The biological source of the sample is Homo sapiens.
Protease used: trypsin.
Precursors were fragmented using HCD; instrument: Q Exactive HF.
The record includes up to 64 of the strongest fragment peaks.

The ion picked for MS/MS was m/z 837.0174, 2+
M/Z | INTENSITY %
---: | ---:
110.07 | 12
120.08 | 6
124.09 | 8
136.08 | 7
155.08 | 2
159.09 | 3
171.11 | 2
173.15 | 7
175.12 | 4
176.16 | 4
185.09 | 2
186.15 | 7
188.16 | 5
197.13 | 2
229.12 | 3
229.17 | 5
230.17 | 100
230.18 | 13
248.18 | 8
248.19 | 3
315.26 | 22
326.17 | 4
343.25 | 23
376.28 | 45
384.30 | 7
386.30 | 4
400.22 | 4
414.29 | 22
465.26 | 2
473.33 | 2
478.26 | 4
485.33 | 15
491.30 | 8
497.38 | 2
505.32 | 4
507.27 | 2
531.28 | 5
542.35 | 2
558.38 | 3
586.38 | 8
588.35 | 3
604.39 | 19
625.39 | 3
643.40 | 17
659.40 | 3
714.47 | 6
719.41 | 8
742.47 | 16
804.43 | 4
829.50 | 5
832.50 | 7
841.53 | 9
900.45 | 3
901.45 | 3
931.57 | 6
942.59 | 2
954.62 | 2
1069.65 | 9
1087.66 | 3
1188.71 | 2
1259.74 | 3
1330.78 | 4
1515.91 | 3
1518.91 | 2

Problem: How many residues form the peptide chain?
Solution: 12 residues in total.

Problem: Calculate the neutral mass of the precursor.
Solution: 1672.020 Da [(m/z − 1.00728) × 2].

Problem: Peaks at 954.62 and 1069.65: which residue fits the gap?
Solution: The distance between the peaks is 115.03, which fits the residue mass of aspartate (D), 115.03.

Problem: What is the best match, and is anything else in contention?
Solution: [+229.1629]-IAATGVVLDLDK[+229.1629]
How sure: 99%

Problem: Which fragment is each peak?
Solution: int. LD 229.12, whole tag 230.17, a1 315.26, b1 343.25, y1 376.28, a2 386.30, b2 414.29, b3 485.33, y2 491.30, a4 558.38, b4 586.38, y3 604.39, b5-H2O 625.39, b5 643.40, a6 714.47, y4 719.41, b6 742.47, y5 832.50, b7 841.53, y6 931.57, b8 954.62, b9 1069.65, y8 1087.66, y9 1188.71, y10 1259.74, y11 1330.78

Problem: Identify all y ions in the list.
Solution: y1, y2, y3, y4, y5, y6, y8, y9, y10 and y11.

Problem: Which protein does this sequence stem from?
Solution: Ribosome biogenesis protein BMS1 homolog (BMS1, Q14692), residues 1008 to 1019.